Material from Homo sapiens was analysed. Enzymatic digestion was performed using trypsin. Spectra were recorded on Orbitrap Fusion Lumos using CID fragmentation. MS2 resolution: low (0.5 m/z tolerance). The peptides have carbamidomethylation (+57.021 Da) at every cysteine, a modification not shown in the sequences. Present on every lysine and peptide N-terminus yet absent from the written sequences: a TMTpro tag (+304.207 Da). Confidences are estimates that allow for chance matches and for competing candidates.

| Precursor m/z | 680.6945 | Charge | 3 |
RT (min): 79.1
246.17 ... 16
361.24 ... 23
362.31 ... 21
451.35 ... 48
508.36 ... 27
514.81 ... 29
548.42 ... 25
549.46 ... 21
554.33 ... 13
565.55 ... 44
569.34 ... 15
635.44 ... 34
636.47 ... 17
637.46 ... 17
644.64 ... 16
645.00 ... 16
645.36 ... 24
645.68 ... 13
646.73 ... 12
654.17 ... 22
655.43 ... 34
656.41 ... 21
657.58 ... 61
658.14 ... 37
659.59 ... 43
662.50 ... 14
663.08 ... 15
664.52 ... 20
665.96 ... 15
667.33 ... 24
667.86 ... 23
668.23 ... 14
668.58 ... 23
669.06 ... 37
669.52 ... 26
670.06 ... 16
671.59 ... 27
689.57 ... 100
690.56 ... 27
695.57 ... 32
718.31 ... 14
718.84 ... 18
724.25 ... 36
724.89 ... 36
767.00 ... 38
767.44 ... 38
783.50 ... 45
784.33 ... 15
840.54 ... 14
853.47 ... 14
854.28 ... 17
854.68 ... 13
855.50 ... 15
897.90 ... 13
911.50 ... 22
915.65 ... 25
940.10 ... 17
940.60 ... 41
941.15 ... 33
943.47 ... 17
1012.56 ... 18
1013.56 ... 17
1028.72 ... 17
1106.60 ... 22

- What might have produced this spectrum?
  ALTVPELTQQM[Oxidation]FDAR
Certainty: secure

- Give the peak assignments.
  246.17 [y2]; 361.24 [y3]; 508.36 [y4]; 565.55 [b8²⁺]; 655.43 [y5]; 689.57 [b4]; 690.56 [b4 isotope]; 767.00 [b11²⁺]; 783.50 [y6]; 784.33 [y6 isotope]; 840.54 [b12²⁺]; 911.50 [y7]; 915.65 [b6]; 1012.56 [y8]; 1028.72 [b7]

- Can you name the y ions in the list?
  y2, y3, y4, y5, y6, y7 and y8.